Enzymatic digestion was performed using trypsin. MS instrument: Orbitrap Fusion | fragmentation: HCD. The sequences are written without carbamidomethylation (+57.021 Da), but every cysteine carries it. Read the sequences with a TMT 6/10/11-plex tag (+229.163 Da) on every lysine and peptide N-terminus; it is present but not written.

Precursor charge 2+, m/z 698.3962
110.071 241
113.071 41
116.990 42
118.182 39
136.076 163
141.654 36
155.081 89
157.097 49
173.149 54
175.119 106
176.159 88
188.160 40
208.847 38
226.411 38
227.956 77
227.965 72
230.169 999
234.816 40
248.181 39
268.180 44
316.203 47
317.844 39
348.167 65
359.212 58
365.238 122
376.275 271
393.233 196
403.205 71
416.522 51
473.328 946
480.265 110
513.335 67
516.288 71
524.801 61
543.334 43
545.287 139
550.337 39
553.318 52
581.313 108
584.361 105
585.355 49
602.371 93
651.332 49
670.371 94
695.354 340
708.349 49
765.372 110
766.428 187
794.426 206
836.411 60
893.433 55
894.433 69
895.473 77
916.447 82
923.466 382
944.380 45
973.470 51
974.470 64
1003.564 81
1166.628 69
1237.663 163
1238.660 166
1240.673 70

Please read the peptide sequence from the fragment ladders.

Precursor neutral mass is 1394.778 Da (m/z 698.3962, charge state 2+).

The y-ion series, read from the C-terminus, with a start of 19.018 (water plus a proton):
y1 376.275: +357.257 = K(+229.16)
y2 473.328: +97.053 = P
y3 602.371: +129.043 = E
y? 1003.564: +401.193 = residues not identified by this step
MH+ exceeds the last y ion by 392.22, corresponding to Y with the terminal +229.16

Take a proton (1.007) as the start and read the b series from the N-terminus:
b1 393.233: +392.226 = Y with the terminal +229.16
b2 480.265: +87.032 = S
b3 581.313: +101.048 = T
b4 695.354: +114.041 = N
b5 794.426: +99.072 = V
b6 923.466: +129.040 = E
What is left from the last b ion to MH+ less water: 454.31 = a gap that may be K(+229.16) + P (this step gives no order)

The matching sequence is YSTNVEPK, which has a calculated mass of 1394.781 Da.

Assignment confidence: very high, 99%
Peak labels: 136.076 = immonium Y; 230.169 = whole tag; 365.238 = a1+; 376.275 = y1+; 393.233 = b1+; 473.328 = y2+; 480.265 = b2+; 553.318 = a3+; 581.313 = b3+; 584.361 = y3-H2O+; 602.371 = y3+; 695.354 = b4+; 766.428 = a5+; 794.426 = b5+; 895.473 = a6+; 923.466 = b6+; 1003.564 = y7+